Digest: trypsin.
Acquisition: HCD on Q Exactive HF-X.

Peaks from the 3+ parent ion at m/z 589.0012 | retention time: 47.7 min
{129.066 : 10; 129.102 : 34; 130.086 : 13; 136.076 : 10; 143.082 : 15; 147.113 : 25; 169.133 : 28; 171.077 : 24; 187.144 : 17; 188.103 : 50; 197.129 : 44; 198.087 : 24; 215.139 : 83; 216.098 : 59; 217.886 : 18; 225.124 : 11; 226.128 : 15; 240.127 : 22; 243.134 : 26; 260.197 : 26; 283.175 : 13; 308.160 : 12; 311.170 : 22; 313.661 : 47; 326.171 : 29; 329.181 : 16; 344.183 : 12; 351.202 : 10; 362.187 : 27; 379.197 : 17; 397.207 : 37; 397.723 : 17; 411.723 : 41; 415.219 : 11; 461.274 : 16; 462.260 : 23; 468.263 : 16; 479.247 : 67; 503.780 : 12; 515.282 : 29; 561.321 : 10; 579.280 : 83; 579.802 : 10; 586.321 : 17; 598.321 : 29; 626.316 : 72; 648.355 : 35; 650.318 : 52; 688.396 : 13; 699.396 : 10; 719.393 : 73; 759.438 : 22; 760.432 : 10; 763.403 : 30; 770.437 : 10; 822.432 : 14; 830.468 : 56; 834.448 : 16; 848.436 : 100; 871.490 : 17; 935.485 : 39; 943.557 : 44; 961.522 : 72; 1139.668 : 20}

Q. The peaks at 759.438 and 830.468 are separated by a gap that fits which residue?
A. Gap: 71.030 | Match: alanine (A) | Residue mass: 71.037

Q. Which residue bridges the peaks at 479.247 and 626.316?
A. Gap 147.069: phenylalanine (F), residue mass 147.068.

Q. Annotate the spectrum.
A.
147.113 → y1 +K
461.274 → y5
688.396 → y7 +NL
759.438 → y8 +A
830.468 → y9 +A
943.557 → y10 +I
1139.668 → y12 +PV
479.247 → b4
240.127 → b4 2+
626.316 → b5 +F
313.661 → b5 2+
362.187 → b6 2+ +P
822.432 → b7 +V
411.723 → b7 2+
468.263 → b8 2+ +I
503.780 → b9 2+ +A
129.102 → y1-H2O
130.086 → y1-NH3
598.321 → a5
198.087 → internal-GSA-H2O
216.098 → internal-GSA
329.181 → internal-LGSA

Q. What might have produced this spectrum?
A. RGQHFPVIAANLGSAVK - very high
Likely also present: EITALAPSTM(ox)K, charge 2, m/z 589.31; its peaks: b2 243.134, b3 344.183, b4 415.219, y5 579.280, y6 650.318, y7 763.403, y9 935.485